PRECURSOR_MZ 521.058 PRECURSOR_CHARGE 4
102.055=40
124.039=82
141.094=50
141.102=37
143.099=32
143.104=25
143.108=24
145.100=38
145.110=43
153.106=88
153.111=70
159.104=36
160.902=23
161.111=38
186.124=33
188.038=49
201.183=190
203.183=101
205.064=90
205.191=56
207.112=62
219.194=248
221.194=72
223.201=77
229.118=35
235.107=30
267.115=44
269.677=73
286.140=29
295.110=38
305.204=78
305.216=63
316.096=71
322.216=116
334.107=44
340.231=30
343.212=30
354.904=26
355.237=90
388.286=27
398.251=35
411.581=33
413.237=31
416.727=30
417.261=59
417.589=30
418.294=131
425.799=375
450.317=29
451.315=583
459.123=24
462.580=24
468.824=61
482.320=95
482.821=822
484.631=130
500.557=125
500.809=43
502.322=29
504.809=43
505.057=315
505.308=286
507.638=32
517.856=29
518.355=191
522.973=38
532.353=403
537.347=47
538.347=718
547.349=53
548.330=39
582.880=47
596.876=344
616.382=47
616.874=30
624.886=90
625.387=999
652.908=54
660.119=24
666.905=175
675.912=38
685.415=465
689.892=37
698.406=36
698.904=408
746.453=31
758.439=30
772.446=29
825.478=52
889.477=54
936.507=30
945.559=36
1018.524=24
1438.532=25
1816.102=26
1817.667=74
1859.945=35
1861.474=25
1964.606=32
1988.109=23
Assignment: (itraq8)-LK(itraq8)NVEGM(ox)FSK(itraq8), 99%
Matched intensity: 64%; Bond coverage: 9 of 9
Matched peaks:
- 451.315: y1
- 538.347: y2
- 269.677: y2++
- 685.415: y3
- 343.212: y3++
- 416.727: y4++
- 889.477: y5
- 418.294: b1
- 425.799: b2++
- 482.821: b3++
- 532.353: b4++
- 596.876: b5++
- 625.387: b6++
- 698.904: b7++
- 825.478: y5-CH4SO
- 616.382: b6-H2O++
- 616.874: b6-NH3++
- 689.892: b7-H2O++
- 505.057: prec-CH4SO++++
- 205.064: GM(ox) internal
- 207.112: FS-CO internal
- 229.118: VE internal
- 235.107: FS internal
- 267.115: M(ox)F-CO internal
- 286.140: VEG internal
- 295.110: M(ox)F internal
- 316.096: EGM(ox)-H2O internal
- 334.107: EGM(ox) internal
- 547.349: K(itraq8)N internal
- 102.055: E immonium
- 305.216: tag ion
- 505.308: prec-CH4SO++++ iso1

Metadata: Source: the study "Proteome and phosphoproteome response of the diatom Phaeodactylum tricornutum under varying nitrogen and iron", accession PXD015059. Sample origin: Phaeodactylum tricornutum. Conditions of this sample: material: cells; fraction: fraction 2. Instrument: LTQ Orbitrap Velos.